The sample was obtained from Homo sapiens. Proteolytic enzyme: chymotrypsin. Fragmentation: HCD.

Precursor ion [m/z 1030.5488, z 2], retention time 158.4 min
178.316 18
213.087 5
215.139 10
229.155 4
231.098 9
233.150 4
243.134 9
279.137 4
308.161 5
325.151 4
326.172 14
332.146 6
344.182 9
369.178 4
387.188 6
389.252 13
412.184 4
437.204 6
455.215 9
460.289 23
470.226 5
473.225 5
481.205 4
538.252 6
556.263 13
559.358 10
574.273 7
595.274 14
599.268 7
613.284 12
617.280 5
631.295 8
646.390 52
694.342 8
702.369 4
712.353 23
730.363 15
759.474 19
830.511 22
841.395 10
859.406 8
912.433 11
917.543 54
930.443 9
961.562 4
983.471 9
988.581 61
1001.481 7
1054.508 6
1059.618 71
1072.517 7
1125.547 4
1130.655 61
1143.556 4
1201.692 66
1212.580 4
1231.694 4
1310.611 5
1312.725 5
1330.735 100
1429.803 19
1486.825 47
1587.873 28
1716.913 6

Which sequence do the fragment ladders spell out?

The precursor ion (m/z 1030.5488, charge 2+) has a neutral mass of 2059.083 Da.

y fragments, read from the C-terminus, starting with one water and one proton (19.018):
y2 233.150: +214.132 = tentatively L/I + T, order unknown
y3 389.252: +156.102 = R
y4 460.289: +71.037 = A
y5 559.358: +99.069 = V
y6 646.390: +87.032 = S
y7 759.474: +113.084 = L/I
y8 830.511: +71.037 = A
y9 917.543: +87.032 = S
y10 988.581: +71.038 = A
y11 1059.618: +71.037 = A
y12 1130.655: +71.037 = A
y13 1201.692: +71.037 = A
y14 1330.735: +129.043 = E
y15 1429.803: +99.068 = V
y16 1486.825: +57.022 = G
y17 1587.873: +101.048 = T
y18 1716.913: +129.040 = E
MH+ exceeds the last y ion by 343.18, corresponding to a gap of unknown composition

b series, read from the N-terminus, starting from a proton (1.007):
b2 243.134: +242.127 = tentatively E + L/I, or K + N, order unknown
b3 344.182: +101.048 = T
b4 473.225: +129.043 = E
b5 574.273: +101.048 = T
b6 631.295: +57.022 = G
b7 730.363: +99.068 = V
b8 859.406: +129.043 = E
b9 930.443: +71.037 = A
b10 1001.481: +71.038 = A
b11 1072.517: +71.036 = A
b12 1143.556: +71.039 = A

That gives [gap 242.127]TETGVEAAAASALSVAR[gap 214.132]; these steps do not settle the rest. Mass does not tell L from I, so L stands for either.

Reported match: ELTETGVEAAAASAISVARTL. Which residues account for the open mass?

EL accounts for the 242.127 gap (calc. 242.127).
TL accounts for the 214.132 gap (calc. 214.132).
Its calculated mass is 2059.080 Da, and the precursor gives 2059.083.

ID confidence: 0.99
Peak assignments: 233.150: y2; 389.252: y3; 460.289: y4; 559.358: y5; 646.390: y6; 759.474: y7; 830.511: y8; 917.543: y9; 988.581: y10; 1059.618: y11; 1130.655: y12; 1201.692: y13; 1330.735: y14; 1429.803: y15; 1486.825: y16; 1587.873: y17; 1716.913: y18; 243.134: b2; 344.182: b3; 473.225: b4; 574.273: b5; 631.295: b6; 730.363: b7; 859.406: b8; 930.443: b9; 1001.481: b10; 1072.517: b11; 1143.556: b12; 1312.725: y14-H2O; 326.172: b3-H2O; 455.215: b4-H2O; 556.263: b5-H2O; 613.284: b6-H2O; 712.353: b7-H2O; 841.395: b8-H2O; 912.433: b9-H2O; 983.471: b10-H2O; 1054.508: b11-H2O; 1125.547: b12-H2O; 1212.580: b13-H2O; 215.139: a2; 702.369: a7; 213.087: int(TE-H2O); 231.098: int(TE); 332.146: int(TET); 387.188: int(ETGV)